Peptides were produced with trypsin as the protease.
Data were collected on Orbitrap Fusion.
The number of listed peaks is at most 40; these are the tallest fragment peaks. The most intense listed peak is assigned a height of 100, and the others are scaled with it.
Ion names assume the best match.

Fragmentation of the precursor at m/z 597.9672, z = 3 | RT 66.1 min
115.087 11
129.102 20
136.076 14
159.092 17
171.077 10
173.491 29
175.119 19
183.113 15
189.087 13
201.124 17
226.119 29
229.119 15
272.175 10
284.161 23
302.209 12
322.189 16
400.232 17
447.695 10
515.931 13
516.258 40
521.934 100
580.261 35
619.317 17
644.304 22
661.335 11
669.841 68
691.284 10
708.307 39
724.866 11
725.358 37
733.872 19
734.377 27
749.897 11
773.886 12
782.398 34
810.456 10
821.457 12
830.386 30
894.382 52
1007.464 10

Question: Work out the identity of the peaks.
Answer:
175.119 → y1
201.124 → a2
226.119 → y3(2+)
229.119 → b2
322.189 → y2
521.934 → y13(3+)
619.317 → y10(2+)
661.335 → y11-NH3(2+)
669.841 → y11(2+)
724.866 → y12-H2O(2+)
725.358 → y12-NH3(2+)
733.872 → y12(2+)
734.377 → y12(2+) M+1
773.886 → y13-NH3(2+)
782.398 → y13(2+)
821.457 → y6

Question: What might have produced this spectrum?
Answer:
* LDPQTNSSQIKEEFR | 99%